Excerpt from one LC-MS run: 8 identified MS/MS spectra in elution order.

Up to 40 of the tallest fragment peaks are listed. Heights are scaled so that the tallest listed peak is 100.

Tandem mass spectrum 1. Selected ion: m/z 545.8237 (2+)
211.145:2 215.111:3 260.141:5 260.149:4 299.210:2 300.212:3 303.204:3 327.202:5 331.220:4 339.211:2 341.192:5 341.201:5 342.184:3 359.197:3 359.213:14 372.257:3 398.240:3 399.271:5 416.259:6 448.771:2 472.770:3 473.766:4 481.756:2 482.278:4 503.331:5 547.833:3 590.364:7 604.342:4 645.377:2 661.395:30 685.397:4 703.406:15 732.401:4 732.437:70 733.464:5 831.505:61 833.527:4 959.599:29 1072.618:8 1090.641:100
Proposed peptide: MKVAASSLRK, probability 0.99
Monoisotopic mass: 1089.6328 Da
Matched intensity: 78%
From protein: Elongation factor P (efp, B8H1A0)
Location: 1-10
Neutral mass: 1089.633 Da
Peak annotations:
  260.141 b(2)
  299.210 KVA internal
  331.220 a(3)
  341.201 b(3)-H2O
  342.184 b(3)-NH3
  359.213 b(3)
  399.271 y(3)-NH3
  416.259 y(8)++
  472.770 b(9)++
  503.331 y(4)
  590.364 y(5)
  661.395 y(6)
  732.437 y(7)
  831.505 y(8)
  959.599 y(9)
  1090.641 prec

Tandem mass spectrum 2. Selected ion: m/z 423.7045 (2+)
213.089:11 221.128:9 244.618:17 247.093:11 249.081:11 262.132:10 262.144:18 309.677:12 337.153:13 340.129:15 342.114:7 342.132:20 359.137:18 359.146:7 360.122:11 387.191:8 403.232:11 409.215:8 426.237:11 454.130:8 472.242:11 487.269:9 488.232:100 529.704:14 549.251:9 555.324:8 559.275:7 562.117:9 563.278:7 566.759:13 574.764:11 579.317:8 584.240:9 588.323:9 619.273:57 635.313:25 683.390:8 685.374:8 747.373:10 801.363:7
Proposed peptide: GGLMPEDK, probability 0.90
Monoisotopic mass: 845.3953 Da
Matched intensity: 37%
From protein: P-type Zn(2+) transporter (CCNA_02811, A0A0H3CA19)
Location: 543-550
Neutral mass: 845.394 Da
Peak annotations:
  244.618 y(4)++
  262.144 y(2)
  342.132 PED internal
  488.232 y(4)
  619.273 y(5)

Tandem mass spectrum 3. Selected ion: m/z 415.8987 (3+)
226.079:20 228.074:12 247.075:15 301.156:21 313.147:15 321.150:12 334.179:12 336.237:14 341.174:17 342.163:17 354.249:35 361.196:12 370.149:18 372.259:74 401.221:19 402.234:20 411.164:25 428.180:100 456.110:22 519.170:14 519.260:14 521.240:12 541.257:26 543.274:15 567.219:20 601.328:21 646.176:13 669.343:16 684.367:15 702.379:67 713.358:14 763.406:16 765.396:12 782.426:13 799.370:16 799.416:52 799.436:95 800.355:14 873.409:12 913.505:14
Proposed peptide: YGLLPTNDPKK, probability 0.99
Monoisotopic mass: 1244.6765 Da
Matched intensity: 43%
From protein: Uncharacterized protein (CCNA_00398, A0A0H3C6R0)
Location: 314-324
Neutral mass: 1244.674 Da
Peak annotations:
  334.179 b(3)
  354.249 y(3)-H2O
  372.259 y(3)
  428.180 PTND internal
  601.328 y(5)
  684.367 y(6)-H2O
  702.379 y(6)
  799.436 y(7)

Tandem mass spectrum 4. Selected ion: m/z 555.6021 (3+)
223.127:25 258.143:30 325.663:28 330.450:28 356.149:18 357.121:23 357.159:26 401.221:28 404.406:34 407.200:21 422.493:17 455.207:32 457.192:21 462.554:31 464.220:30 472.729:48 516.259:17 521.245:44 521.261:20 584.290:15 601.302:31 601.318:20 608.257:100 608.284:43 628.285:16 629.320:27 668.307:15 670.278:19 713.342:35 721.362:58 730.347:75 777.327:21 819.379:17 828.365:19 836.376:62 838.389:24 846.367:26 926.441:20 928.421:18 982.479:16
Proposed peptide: QKGWETVDLSGGMEK, probability 0.90
Monoisotopic mass: 1663.7876 Da
Matched intensity: 45%
From protein: TonB-dependent receptor (CCNA_03227, A0A0H3CB54)
Location: 730-744
Neutral mass: 1663.784 Da
Peak annotations:
  258.143 y(2)-H2O
  407.200 y(3)
  464.220 y(4)
  472.729 b(8)++
  521.245 y(5)
  601.302 b(11)++
  601.318 a(5)
  608.284 y(6)
  629.320 b(5)
  713.342 b(6)-NH3
  721.362 y(7)
  730.347 b(6)
  836.376 y(8)
  926.441 b(8)-H2O

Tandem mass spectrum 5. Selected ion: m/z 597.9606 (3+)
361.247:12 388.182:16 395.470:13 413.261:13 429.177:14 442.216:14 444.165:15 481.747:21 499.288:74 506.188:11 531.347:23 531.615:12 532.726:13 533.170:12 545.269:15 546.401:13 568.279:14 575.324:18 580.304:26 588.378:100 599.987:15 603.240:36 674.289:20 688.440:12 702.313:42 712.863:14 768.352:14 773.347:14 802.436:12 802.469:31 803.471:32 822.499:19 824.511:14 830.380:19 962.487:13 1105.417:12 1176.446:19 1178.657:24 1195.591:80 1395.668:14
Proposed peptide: VMVDGAEAGC(+57.02)DVGGITLK, probability 0.90
Monoisotopic mass: 1790.8543 Da
Matched intensity: 35%
From protein: 2-oxoglutarate dehydrogenase E1 component (sucA, A0A0H3C4B5)
Location: 845-862
Neutral mass: 1790.860 Da
Peak annotations:
  361.247 y(3)
  481.747 y(9)++
  531.347 y(5)
  588.378 y(6)
  702.313 b(7)
  773.347 b(8)
  802.469 y(8)
  803.471 y(8) M+1
  830.380 b(9)
  962.487 y(9)
  1105.417 b(11)

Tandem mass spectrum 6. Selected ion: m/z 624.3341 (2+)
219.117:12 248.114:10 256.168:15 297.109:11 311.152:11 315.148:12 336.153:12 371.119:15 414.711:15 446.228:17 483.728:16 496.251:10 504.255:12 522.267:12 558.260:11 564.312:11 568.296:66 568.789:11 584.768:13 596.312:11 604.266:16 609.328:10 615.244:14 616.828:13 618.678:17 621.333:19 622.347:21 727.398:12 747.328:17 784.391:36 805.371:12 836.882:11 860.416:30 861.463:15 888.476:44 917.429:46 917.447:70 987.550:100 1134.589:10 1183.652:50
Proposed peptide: IM(+15.99)VDEATLLAR, probability 0.90
Monoisotopic mass: 1246.6591 Da
Matched intensity: 20%
From protein: Phosphogluconate dehydratase (edd, A0A0H3CB86)
Location: 557-567
Neutral mass: 1246.654 Da
Peak annotations:
  604.266 b(5)
  888.476 y(8)
  987.550 y(9)
  1134.589 y(10)

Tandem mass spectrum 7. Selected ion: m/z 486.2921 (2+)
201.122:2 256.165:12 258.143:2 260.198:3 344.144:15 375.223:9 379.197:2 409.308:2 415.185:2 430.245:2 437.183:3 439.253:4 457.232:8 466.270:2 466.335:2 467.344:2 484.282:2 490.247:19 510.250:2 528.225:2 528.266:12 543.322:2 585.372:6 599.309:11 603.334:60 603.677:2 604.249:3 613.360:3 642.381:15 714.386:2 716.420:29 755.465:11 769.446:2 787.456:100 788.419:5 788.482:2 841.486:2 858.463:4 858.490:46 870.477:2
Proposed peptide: LAAILDDLK, probability 0.99
Monoisotopic mass: 970.5699 Da
Matched intensity: 73%
From protein: Molybdopterin-guanine dinucleotide biosynthesis protein A (CCNA_02098, A0A0H3C9I1)
Location: 56-64
Neutral mass: 970.570 Da
Peak annotations:
  256.165 b(3)
  260.198 y(2)
  344.144 LDD internal
  375.223 y(3)
  457.232 ILDD internal
  490.247 y(4)
  603.334 y(5)
  716.420 y(6)
  769.446 y(7)-H2O
  787.456 y(7)
  858.490 y(8)

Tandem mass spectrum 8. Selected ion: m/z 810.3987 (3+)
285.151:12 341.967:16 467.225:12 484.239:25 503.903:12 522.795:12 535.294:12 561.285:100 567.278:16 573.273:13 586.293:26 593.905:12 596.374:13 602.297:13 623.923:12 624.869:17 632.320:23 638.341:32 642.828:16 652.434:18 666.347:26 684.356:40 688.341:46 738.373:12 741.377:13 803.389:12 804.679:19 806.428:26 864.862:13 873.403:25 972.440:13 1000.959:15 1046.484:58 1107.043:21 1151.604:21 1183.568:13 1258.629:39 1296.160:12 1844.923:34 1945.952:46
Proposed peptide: SEPAVTVGGPFELVDQNGAPTSEK, probability 0.90
Monoisotopic mass: 2428.1758 Da
Matched intensity: 52%
From protein: SCO1/SenC family protein (CCNA_00249, A0A0H3C446)
Location: 31-54
Neutral mass: 2428.174 Da
Peak annotations:
  484.239 b(5)
  561.285 y(5)
  567.278 b(6)-H2O
  573.273 y(11)++
  632.320 y(6)
  666.347 b(7)-H2O
  684.356 b(7)
  738.373 y(22)+++
  741.377 b(8)
  803.389 y(8)
  1046.484 y(10)
  1107.043 y(22)++
  1258.629 y(12)
  1844.923 y(18)
  1945.952 y(19)

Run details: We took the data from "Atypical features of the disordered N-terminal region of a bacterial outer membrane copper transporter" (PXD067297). The biological source of the sample is Caulobacter vibrioides NA1000. Sample details: strain: NA1000; medium: PYE. enzyme=trypsin. Data acquired on timsTOF Pro.